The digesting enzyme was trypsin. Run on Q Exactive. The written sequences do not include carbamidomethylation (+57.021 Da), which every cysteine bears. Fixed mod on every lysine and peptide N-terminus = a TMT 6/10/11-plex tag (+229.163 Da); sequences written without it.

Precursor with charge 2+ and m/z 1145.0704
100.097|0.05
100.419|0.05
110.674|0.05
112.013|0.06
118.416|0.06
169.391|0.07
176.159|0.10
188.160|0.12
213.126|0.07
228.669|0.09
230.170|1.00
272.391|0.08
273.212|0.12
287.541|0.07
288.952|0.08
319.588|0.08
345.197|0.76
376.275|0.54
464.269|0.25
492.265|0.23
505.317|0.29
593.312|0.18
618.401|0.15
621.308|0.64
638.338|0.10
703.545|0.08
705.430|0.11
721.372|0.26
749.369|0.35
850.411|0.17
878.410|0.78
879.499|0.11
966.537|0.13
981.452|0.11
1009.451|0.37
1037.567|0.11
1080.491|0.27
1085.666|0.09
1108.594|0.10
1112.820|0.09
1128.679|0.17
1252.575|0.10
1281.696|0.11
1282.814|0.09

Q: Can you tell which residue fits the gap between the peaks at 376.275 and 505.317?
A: The residue matching the gap of 129.042 is glutamate (E), residue mass 129.043.

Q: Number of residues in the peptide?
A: Number of residues: 17.

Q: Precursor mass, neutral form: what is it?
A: The m/z less the proton mass (1.00728), all multiplied by 2, is 2288.126 Da.

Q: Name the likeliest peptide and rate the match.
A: DFEQEMATAASSSSLEK [99%]

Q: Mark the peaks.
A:
376.275 y1 +K
505.317 y2 +E
618.401 y3 +L
705.430 y4 +S
879.499 y6 +SS
966.537 y7 +S
1037.567 y8 +A
1108.594 y9 +A
345.197 b1 +D
492.265 b2 +F
621.308 b3 +E
749.369 b4 +Q
878.410 b5 +E
1009.451 b6 +M
1080.491 b7 +A
1252.575 b9 +TA
464.269 a2
593.312 a3
721.372 a4
850.411 a5
981.452 a6
230.170 intact tag

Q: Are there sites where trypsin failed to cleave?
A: No missed sites.

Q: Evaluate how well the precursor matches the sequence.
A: Referenced to the computed m/z of 1145.0697, the error is +0.6 ppm.

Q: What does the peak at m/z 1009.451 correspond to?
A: Assignment for m/z 1009.451: b6, i.e. the first 6 residues (DFEQEM), charge 1+.